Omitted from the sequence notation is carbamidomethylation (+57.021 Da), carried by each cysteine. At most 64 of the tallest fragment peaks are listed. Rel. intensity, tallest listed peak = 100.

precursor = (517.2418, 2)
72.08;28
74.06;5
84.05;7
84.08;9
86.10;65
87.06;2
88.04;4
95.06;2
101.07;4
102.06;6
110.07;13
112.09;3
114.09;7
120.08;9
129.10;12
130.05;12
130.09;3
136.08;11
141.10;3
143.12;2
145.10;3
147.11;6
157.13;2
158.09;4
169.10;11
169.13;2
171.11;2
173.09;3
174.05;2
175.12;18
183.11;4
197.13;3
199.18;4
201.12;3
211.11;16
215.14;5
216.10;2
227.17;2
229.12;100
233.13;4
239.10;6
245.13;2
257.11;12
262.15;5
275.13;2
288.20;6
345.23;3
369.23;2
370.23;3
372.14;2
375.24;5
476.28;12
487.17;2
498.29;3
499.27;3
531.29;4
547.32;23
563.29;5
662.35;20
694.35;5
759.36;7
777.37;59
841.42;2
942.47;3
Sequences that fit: {"[Acetyl]-DVDDATLSR": "moderate, 65%"}
Peak labels:
72.08;28 <imm. V>
74.06;5 <imm. T>
84.05;7 <?>
84.08;9 <?>
86.10;65 <imm. L/I>
87.06;2 <?>
88.04;4 <imm. D>
95.06;2 <?>
101.07;4 <?>
102.06;6 <?>
110.07;13 <?>
112.09;3 <imm. R-NH3>
114.09;7 <?>
120.08;9 <?>
129.10;12 <?>
130.05;12 <a1>
130.09;3 <?>
136.08;11 <?>
141.10;3 <?>
143.12;2 <?>
145.10;3 <internal-AT-CO>
147.11;6 <?>
157.13;2 <?>
158.09;4 <y1-NH3>
169.10;11 <?>
169.13;2 <?>
171.11;2 <?>
173.09;3 <internal-AT>
174.05;2 <?>
175.12;18 <y1>
183.11;4 <internal-LS-H2O>
197.13;3 <internal-TL-H2O>
199.18;4 <?>
201.12;3 <internal-LS>
211.11;16 <?>
215.14;5 <internal-TL>
216.10;2 <?>
227.17;2 <?>
229.12;100 <a2>
233.13;4 <?>
239.10;6 <b2-H2O>
245.13;2 <y2-NH3>
257.11;12 <b2>
262.15;5 <y2>
275.13;2 <?>
288.20;6 <?>
345.23;3 <?>
369.23;2 <?>
370.23;3 <?>
372.14;2 <b3>
375.24;5 <y3>
476.28;12 <y4>
487.17;2 <b4>
498.29;3 <?>
499.27;3 <?>
531.29;4 <?>
547.32;23 <y5>
563.29;5 <?>
662.35;20 <y6>
694.35;5 <?>
759.36;7 <y7-H2O>
777.37;59 <y7>
841.42;2 <?>
942.47;3 <?>

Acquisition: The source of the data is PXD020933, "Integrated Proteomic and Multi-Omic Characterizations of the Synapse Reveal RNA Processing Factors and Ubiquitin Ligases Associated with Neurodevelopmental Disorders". Species in the dataset: Homo sapiens and Mus musculus. The digesting enzyme was trypsin. The spectra come from Q Exactive, and fragmentation was by HCD.